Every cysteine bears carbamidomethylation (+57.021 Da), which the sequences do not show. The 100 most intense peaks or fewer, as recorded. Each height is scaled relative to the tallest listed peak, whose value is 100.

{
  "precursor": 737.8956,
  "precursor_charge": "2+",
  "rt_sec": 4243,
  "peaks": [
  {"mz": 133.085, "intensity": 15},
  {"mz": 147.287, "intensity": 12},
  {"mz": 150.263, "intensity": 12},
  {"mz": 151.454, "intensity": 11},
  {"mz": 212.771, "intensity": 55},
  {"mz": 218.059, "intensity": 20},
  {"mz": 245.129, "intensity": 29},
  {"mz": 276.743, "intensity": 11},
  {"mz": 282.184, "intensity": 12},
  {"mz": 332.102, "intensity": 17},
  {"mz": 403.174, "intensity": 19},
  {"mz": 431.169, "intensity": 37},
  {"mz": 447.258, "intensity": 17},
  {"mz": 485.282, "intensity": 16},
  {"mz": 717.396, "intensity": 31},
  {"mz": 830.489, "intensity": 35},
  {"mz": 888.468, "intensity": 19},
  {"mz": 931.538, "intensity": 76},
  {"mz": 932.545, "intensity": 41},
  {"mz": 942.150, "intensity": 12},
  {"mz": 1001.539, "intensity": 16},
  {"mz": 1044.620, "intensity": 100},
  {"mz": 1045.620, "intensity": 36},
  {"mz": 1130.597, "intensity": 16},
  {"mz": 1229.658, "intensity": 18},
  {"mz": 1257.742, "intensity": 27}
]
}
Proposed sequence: GCGGVITLNRPK(prop)F (very likely, 90%)
PTMs: propionylation on K12
Chemical formula: C65H107N19O18S
Calculated mass: 1473.7762 Da
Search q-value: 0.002
From protein: 3-hydroxyisobutyryl-CoA hydrolase, mitochondrial (Hibch, Q8QZS1)
Protein's organism: Mus musculus
Labelled peaks:
1044.620	y8
931.538	y7
932.545	y7 13C
431.169	b5
1045.620	y8 13C
830.489	y6
717.396	y5
1257.742	y11
218.059	b2
403.174	a5
332.102	b4
447.258	y3
485.282	int. TLNR

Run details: The sample was taken from Mus musculus. Sample details: strain: 3T3-L1; material: differentiating adipocyte cells; extract: acetyl-lysine peptide immunoaffinity enrichment. Cleaved with trypsin. Acquired on Q Exactive HF.